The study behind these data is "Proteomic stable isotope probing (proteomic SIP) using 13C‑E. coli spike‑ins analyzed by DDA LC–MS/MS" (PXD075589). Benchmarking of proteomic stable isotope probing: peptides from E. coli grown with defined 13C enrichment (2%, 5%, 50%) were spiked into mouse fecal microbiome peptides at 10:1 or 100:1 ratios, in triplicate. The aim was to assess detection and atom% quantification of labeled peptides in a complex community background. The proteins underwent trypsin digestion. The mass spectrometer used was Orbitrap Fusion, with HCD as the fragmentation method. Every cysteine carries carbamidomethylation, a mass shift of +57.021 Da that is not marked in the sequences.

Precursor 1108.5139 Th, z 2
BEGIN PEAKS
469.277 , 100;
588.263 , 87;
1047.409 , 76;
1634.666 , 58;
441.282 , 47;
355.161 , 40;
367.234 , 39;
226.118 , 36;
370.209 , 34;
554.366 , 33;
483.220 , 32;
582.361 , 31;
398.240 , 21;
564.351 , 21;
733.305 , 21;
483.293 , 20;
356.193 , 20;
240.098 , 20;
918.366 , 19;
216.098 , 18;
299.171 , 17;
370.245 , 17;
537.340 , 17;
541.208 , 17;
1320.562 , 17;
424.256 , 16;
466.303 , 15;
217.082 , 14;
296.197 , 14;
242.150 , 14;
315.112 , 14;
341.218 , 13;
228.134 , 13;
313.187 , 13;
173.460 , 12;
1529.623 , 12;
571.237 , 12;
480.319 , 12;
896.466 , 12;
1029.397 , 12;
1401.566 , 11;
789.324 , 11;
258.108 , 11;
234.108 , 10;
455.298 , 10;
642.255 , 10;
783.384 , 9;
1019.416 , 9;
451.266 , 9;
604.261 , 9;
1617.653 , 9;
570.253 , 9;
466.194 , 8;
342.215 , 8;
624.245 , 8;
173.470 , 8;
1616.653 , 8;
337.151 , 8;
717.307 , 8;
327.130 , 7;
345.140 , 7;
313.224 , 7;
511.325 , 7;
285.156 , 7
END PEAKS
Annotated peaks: y2 +QS at 234.108, y5 +PQE at 588.263, y6 +E at 717.307, y11 at 1320.562, y14 +PGC at 1634.666, b3 +GAL at 242.150, b4 +G at 299.171, b5 +V at 398.240, b6 +A at 469.277, b7 +I at 582.361, b10 +PGC at 896.466, y2-H2O at 216.098, y2-NH3 at 217.082, y3-H2O at 345.140, y5-H2O at 570.253, y5-NH3 at 571.237, y14-H2O at 1616.653, y14-NH3 at 1617.653, b6-H2O at 451.266, b7-H2O at 564.351, a5 at 370.245, a6 at 441.282, a7 at 554.366, int. GVA at 228.134, int. PGC at 315.112, int. EPQ-H2O at 337.151, int. ALGV at 341.218, int. EPQ at 355.161, int. PQEQ at 483.220, int. PGCPE at 541.208, int. PETFE at 604.261, int. PGCPET at 642.255, int. PETFEE at 733.305
Best hit: GALGVAIPGCPETFEEPQEQS
Probability correct: 90%
Competing matches: n/a
Mods: only the fixed ones
Precursor error: +1.3 ppm
Share of listed intensity explained: 60%
Backbone bonds with an ion: 9 of 20
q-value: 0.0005
Precursor neutral mass: 2215.013 Da
Termini: one end was not made by the enzyme